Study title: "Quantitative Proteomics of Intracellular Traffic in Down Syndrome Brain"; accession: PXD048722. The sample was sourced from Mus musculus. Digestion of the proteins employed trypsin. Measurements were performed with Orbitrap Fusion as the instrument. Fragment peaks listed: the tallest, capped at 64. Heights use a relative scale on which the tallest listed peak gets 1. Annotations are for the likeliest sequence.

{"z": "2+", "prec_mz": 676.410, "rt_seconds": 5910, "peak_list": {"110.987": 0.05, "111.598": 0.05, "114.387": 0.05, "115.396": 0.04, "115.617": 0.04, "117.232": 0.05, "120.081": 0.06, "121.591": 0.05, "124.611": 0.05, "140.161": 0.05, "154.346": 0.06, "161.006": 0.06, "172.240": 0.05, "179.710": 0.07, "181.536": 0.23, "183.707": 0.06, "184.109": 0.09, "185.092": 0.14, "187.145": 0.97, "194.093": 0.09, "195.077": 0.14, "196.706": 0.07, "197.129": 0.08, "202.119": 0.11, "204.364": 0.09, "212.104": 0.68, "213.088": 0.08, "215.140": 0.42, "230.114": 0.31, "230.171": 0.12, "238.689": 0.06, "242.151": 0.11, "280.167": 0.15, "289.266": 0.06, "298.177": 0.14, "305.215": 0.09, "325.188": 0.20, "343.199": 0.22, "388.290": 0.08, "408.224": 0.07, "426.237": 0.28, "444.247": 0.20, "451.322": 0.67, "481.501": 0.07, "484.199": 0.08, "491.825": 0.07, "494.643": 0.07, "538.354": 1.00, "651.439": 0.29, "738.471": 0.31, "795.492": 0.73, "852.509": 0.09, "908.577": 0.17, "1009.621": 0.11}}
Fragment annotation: 451.322 y1, 538.354 y2, 651.439 y3, 738.471 y4, 795.492 y5, 908.577 y6, 1009.621 y7, 215.140 b2, 343.199 b3, 444.247 b4, 197.129 b2-H2O, 325.188 b3-H2O, 426.237 b4-H2O, 187.145 a2, 202.119 int. QT-CO, 212.104 int. QT-H2O, 230.114 int. QT, 242.151 int. IQ, 305.215 cleaved tag
Ranked matches: {"TIQTLGSLSK[TMTpro]": 0.99}
Chemical formula: C53[13C]7H107N13[15N]2O19
Calculated mass: 1350.8043 Da
Intensity explained: 72%
Cleavages seen: 8 of 9
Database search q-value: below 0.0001
From protein: Ras GTPase-activating protein 3 (Rasa3, Q60790)
Measured neutral mass: 1350.805 Da
Order not shown by the fragments: T1-I2